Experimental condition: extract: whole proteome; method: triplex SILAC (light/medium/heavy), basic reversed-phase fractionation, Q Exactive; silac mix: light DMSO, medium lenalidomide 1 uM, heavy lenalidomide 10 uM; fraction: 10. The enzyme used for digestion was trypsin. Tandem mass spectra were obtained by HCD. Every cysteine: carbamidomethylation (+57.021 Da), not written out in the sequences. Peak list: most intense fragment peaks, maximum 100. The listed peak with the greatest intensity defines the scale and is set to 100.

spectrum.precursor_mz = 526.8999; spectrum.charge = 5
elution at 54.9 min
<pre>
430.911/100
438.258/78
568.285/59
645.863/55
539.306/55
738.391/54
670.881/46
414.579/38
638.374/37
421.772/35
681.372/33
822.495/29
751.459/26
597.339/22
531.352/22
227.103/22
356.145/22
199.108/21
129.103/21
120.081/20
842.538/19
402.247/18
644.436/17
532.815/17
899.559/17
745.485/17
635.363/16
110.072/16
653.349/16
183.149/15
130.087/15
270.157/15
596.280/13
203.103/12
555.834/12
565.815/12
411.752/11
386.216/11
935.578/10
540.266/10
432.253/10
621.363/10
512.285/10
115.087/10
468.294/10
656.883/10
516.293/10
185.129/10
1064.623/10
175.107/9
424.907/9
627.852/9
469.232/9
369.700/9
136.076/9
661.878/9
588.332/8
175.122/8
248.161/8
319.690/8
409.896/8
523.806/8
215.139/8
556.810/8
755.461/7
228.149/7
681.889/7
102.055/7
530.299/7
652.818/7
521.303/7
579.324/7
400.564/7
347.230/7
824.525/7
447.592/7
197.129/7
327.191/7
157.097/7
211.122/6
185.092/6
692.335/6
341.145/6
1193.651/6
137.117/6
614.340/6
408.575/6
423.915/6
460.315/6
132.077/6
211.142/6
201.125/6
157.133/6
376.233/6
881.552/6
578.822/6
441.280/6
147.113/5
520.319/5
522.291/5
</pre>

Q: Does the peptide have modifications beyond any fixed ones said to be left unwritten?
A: No, there is none to report.

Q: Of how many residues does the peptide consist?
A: It has 23 residues.

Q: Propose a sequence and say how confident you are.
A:
#1 TTLKREDKSPIAPEELALVHNLR - confident

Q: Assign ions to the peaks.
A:
102.055	imm. E
110.072	imm. H
157.133	internal IA-CO
175.107	a(2)+
175.122	y(1)+
185.092	b(2)-H2O+
185.129	internal IA
197.129	internal TL-H2O
199.108	internal PE-CO
203.103	b(2)+
215.139	internal TL
227.103	internal PE
270.157	y(4)++
319.690	y(5)++
356.145	internal PEE
376.233	y(6)++
386.216	b(10)+++
402.247	y(3)+
411.752	y(7)++
423.915	b(11)+++
430.911	y(11)+++
447.592	b(12)+++
468.294	y(8)++
469.232	internal PEEL
523.806	y(9)-H2O++
530.299	b(9)++
532.815	y(9)++
539.306	y(4)+
540.266	internal PEELA
578.822	b(10)++
579.324	b(10)++ M+1
588.332	y(10)-H2O++
597.339	y(10)++
635.363	b(11)++
638.374	y(5)+
645.863	y(11)++
653.349	internal PEELAL
661.878	b(12)-H2O++
670.881	b(12)++
751.459	y(6)+
822.495	y(7)+
935.578	y(8)+
1064.623	y(9)+

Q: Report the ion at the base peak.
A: The signal at m/z 430.911 is annotated y(11)+++: the last 11 residues (PEELALVHNLR), charge 3+.

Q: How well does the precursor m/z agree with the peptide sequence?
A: The error is +3.0 ppm relative to the theoretical m/z of 526.8983.

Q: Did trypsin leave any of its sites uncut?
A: Cleavage did not occur after K4, R5 and K8; the total is 3.